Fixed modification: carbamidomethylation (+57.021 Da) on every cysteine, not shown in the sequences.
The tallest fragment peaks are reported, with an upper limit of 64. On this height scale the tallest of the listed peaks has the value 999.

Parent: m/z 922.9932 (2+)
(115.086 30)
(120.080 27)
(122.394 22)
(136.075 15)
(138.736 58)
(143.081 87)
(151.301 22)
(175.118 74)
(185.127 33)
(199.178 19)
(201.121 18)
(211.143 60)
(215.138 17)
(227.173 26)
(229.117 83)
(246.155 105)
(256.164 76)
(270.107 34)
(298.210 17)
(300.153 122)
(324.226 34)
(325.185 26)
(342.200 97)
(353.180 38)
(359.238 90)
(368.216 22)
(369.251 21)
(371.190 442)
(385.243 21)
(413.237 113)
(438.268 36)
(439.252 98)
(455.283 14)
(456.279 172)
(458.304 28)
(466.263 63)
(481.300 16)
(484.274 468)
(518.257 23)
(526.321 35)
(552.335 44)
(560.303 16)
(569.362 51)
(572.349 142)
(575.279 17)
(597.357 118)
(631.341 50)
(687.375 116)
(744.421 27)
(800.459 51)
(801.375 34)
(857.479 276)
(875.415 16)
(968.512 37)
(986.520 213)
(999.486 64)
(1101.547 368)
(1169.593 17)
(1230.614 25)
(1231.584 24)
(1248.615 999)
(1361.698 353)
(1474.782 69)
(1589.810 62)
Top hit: AALDLIFDEGLDNVIAR (0.99)
PTMs: none; Precursor error: +2.1 ppm; Backbone bonds with an ion: 15 of 16; Observed mass: 1843.972 Da; Order not shown by the fragments: none
Interpreted peaks:
* 115.086 = a2
* 120.080 = imm(F)
* 143.081 = b2
* 175.118 = y1
* 185.127 = internal-AL
* 199.178 = internal-LI-CO
* 201.121 = internal-LD-CO
* 227.173 = internal-LI
* 229.117 = internal-LD
* 246.155 = y2
* 256.164 = b3
* 300.153 = internal-ALD
* 342.200 = internal-LDL
* 353.180 = b4-H2O
* 359.238 = y3
* 371.190 = b4
* 413.237 = internal-ALDL
* 455.283 = internal-LDLI
* 456.279 = a5
* 458.304 = y4
* 466.263 = b5-H2O
* 484.274 = b5
* 569.362 = a6
* 572.349 = y5
* 597.357 = b6
* 687.375 = y6
* 744.421 = b7
* 800.459 = y7
* 857.479 = y8
* 968.512 = y9-H2O
* 986.520 = y9
* 1101.547 = y10
* 1230.614 = y11-H2O
* 1231.584 = y11-NH3
* 1248.615 = y11
* 1361.698 = y12
* 1474.782 = y13
* 1589.810 = y14

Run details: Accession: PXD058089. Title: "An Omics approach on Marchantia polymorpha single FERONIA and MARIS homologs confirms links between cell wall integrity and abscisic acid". Organism(s): Marchantia polymorpha. Experimental condition: run type: fraction series; material: thallus with rhizoids; pooled conditions: Tak-1, Tak-2, Mpfer-1, Mpmri-1; extract: strong cation exchange fractionation; fraction: SCX fraction 7. Protease: trypsin. Acquisition: HCD on Q Exactive Plus.